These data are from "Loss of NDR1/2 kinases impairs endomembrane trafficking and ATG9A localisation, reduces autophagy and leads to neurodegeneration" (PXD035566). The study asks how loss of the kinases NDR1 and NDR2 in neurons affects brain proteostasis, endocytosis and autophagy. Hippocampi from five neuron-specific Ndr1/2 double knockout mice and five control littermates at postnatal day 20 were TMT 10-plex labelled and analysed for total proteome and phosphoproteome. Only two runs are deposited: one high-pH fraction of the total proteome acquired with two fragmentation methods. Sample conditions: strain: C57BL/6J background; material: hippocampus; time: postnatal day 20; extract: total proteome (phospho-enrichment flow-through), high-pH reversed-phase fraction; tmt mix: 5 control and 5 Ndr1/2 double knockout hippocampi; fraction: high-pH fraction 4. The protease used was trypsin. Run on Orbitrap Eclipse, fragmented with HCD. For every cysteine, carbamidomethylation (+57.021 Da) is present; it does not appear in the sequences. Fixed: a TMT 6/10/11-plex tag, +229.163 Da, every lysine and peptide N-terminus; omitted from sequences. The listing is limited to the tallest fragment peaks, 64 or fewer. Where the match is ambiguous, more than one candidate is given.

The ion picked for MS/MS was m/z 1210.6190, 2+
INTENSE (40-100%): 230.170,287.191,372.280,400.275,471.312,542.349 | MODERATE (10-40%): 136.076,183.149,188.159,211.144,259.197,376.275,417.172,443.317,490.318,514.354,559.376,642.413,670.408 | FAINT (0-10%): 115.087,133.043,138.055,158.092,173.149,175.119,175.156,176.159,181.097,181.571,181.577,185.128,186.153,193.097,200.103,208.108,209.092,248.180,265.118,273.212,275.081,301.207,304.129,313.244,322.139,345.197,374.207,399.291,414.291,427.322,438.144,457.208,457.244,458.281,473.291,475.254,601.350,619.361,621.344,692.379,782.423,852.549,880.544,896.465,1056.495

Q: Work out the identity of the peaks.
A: 376.275 -> y_1; 490.318 -> y_2; 619.361 -> y_3; 782.423 -> y_4; 896.465 -> y_5; 1056.495 -> y_6; 287.191 -> b_1; 400.275 -> b_2; 471.312 -> b_3; 542.349 -> b_4; 670.408 -> b_5; 880.544 -> b_7; 473.291 -> y_2-17; 601.350 -> y_3-18; 259.197 -> a_1; 372.280 -> a_2; 443.317 -> a_3; 514.354 -> a_4; 642.413 -> a_5; 852.549 -> a_7; 183.149 -> int PL-28; 185.128 -> int IA; 200.103 -> int AQ; 211.144 -> int PL; 265.118 -> int YT; 275.081 -> int CN; 304.129 -> int YTG-18; 322.139 -> int YTG; 374.207 -> int PLY; 438.144 -> int YCN; 475.254 -> int PLYT; 133.043 -> imm. C(cam); 136.076 -> imm. Y; 230.170 -> whole tag

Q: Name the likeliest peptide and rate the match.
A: GIAAQPLYTGYCNYENK, probability 0.99

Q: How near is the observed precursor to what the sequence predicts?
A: The m/z calculates to 1210.6197, so the error is -0.5 ppm.

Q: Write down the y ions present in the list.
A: y1, y2, y3, y4, y5 and y6.